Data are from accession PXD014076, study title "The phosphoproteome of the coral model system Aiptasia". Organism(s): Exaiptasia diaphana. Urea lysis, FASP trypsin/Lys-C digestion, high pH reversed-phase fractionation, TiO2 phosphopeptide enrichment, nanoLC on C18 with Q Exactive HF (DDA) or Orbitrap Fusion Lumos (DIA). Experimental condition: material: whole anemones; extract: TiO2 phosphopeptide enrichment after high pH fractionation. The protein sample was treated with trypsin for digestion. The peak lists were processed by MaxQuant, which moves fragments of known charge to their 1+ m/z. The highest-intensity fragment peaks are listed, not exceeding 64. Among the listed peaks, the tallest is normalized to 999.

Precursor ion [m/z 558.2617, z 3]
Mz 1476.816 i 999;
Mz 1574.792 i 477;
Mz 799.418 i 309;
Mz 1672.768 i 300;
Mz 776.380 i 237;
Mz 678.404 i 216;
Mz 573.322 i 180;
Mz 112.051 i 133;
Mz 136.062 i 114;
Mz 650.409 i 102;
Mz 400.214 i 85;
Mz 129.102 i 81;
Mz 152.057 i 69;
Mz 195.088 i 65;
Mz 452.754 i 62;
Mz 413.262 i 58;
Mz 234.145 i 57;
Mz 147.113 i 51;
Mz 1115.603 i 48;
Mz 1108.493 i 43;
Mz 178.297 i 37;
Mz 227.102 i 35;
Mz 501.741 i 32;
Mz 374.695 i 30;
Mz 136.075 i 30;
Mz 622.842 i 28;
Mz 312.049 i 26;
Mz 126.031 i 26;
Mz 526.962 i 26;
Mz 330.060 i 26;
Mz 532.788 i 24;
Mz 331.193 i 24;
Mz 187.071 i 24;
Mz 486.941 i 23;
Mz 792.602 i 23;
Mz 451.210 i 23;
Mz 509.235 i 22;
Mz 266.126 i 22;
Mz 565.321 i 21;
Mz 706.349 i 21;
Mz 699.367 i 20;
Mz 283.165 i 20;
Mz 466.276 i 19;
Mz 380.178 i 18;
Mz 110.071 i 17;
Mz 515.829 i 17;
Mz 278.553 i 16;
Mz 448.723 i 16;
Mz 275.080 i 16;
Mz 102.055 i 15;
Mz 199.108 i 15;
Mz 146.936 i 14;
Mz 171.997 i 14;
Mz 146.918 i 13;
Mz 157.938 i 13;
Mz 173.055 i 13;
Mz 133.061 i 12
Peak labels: 147.113 y(1) | 234.145 y(2) | 573.322 y(5) | 799.418 y(7) | 400.214 y(7)++ | 413.262 b(3) | 129.102 y(1)-H2O | 776.380 b(6)-H3PO4 | 501.741 b(8)-H3PO4++ | 1672.768 precursor | 102.055 immonium E
Best candidate: RQKS[+79.9663]LT[+79.9663]PEPELSK 0.90
Chemical formula: C65H115N19O28P2; Theoretical neutral mass: 1671.7634 Da; Error: -0.1 ppm; Share of listed intensity explained: 31%; Backbone bonds with an ion: 5 of 12; Protein's organism: Exaiptasia diaphana; Order taken from the database: R1-K3, S4-T6, P7-E8, P9-L11